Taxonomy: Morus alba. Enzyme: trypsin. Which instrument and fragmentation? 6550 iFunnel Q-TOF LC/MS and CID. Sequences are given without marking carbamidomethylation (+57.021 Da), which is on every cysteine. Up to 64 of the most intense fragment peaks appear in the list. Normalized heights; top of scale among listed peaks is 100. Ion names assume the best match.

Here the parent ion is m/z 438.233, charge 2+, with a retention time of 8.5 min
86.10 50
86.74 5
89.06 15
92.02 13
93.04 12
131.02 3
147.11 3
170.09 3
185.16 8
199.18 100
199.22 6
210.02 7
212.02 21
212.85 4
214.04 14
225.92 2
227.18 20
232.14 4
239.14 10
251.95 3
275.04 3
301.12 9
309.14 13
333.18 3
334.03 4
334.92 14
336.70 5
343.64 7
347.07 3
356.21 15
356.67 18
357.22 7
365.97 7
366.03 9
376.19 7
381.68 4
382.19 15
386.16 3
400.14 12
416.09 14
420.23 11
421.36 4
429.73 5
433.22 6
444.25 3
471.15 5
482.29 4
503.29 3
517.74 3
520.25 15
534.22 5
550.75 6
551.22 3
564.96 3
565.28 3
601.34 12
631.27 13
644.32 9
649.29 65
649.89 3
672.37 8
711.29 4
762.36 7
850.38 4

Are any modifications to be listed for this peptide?
No modifications to list.

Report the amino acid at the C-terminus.
It is arginine (R).

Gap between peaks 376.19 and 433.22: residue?
The gap comes to 57.03. The residue that fits is glycine (G), residue mass 57.02.

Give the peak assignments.
  232.14 y2 +GR
  376.19 y4 +SG
  433.22 y5 +G
  520.25 y6 +S
  649.29 y7 +E
  762.36 y8 +I
  381.68 y8++
  227.18 b2 +LI
  356.21 b3 +E
  644.32 b7
  631.27 y7-H2O
  199.18 a2
  429.73 prec-NH3++
  86.10 imm L/I

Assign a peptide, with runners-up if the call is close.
{"LIESGSGGR": "95%"}

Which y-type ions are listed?
y2, y4, y5, y6, y7 and y8.